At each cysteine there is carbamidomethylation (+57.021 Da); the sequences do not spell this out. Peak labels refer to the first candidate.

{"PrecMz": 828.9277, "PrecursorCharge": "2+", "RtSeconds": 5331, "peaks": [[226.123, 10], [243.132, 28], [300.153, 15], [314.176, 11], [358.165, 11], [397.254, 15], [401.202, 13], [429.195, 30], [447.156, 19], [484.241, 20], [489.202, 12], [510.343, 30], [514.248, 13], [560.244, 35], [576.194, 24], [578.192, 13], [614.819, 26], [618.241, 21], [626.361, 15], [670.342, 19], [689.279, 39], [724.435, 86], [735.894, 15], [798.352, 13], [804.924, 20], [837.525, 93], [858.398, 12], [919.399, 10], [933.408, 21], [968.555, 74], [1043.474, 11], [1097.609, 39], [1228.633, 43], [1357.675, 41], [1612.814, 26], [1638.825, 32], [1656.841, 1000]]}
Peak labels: 397.25 (y3 +LHK), 510.34 (y4 +L), 724.44 (y6 +VD), 837.53 (y7 +L), 968.56 (y8 +M), 1097.61 (y9 +E), 1228.63 (y10 +M), 614.82 (y10++), 1357.68 (y11 +E), 735.89 (y12++ +I), 300.15 (b3 +ADI), 429.20 (b4 +E), 560.24 (b5 +M), 689.28 (b6 +E), 933.41 (b8 +ML), 670.34 (y11-H2O++), 401.20 (a4), 489.20 (int DIEM)
Match: ADIEMEMLVDLLHK, probability 99%
Elemental formula: C72H121N17O23S2
Precursor mass error: +8.8 ppm
Explained intensity: 33%
Bond coverage: 9 of 13
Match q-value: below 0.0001

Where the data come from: Sample organism: Adineta vaga. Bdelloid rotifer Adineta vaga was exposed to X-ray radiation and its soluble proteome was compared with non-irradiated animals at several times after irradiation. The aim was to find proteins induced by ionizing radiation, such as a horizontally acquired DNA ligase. Sample conditions: material: whole animal soluble protein extract. Peptides were generated by digestion with trypsin. Instrument | timsTOF Pro.